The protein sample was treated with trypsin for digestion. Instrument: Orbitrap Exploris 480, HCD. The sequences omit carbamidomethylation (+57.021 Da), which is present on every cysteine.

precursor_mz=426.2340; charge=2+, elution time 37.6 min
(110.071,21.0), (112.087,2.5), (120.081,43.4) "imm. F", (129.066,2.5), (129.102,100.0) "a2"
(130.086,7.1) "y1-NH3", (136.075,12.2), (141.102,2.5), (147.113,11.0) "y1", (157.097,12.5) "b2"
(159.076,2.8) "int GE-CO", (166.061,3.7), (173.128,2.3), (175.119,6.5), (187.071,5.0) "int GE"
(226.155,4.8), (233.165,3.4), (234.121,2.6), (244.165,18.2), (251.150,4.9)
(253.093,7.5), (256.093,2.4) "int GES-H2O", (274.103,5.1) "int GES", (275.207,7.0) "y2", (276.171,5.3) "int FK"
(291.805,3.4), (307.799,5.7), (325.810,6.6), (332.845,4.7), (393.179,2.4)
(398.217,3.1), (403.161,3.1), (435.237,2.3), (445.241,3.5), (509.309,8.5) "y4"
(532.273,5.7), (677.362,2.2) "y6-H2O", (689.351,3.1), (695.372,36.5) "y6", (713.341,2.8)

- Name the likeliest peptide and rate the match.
    GVGESFKK, 0.95

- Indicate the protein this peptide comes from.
  Hypoxia up-regulated protein 1 (Hyou1, Q9JKR6), residues 523 to 530.

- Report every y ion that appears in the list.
  y1, y2, y4 and y6.